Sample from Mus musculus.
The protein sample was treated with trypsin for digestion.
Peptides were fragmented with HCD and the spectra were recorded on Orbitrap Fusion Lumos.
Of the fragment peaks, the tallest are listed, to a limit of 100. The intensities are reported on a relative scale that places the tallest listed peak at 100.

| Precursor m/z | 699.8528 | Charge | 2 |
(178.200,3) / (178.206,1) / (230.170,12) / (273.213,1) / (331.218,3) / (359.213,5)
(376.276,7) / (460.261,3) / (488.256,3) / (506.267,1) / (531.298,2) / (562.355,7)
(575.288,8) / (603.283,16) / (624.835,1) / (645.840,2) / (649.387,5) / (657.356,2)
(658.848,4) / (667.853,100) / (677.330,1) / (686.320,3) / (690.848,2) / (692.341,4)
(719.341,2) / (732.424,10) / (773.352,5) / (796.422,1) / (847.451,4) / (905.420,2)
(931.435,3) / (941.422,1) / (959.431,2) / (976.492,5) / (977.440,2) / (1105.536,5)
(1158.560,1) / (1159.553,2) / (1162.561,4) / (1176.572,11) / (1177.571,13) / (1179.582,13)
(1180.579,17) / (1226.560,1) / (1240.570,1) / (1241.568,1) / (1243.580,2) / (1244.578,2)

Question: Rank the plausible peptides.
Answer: (+229.16)-EEDM(+15.99)SWK(+229.16) (prob. 0.99)

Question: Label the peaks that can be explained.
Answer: 230.170 [tag ion] | 331.218 [a1] | 359.213 [b1] | 376.276 [y1] | 460.261 [a2] | 488.256 [b2] | 562.355 [y2] | 575.288 [a3] | 603.283 [b3] | 649.387 [y3] | 667.853 [precursor-CH4SO++] | 686.320 [b4-CH4SO] | 690.848 [precursor-H2O++] | 732.424 [y4-CH4SO] | 773.352 [b5-CH4SO] | 796.422 [y4] | 847.451 [y5-CH4SO] | 959.431 [b6-CH4SO] | 976.492 [y6-CH4SO]

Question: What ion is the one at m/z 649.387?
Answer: m/z 649.387 is y3: the last 3 residues (SWK), charge 1+.

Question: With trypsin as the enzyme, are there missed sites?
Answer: Zero missed sites.

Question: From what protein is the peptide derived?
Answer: BRISC and BRCA1-A complex member 1 (Babam1, Q3UI43), residues 260 to 266.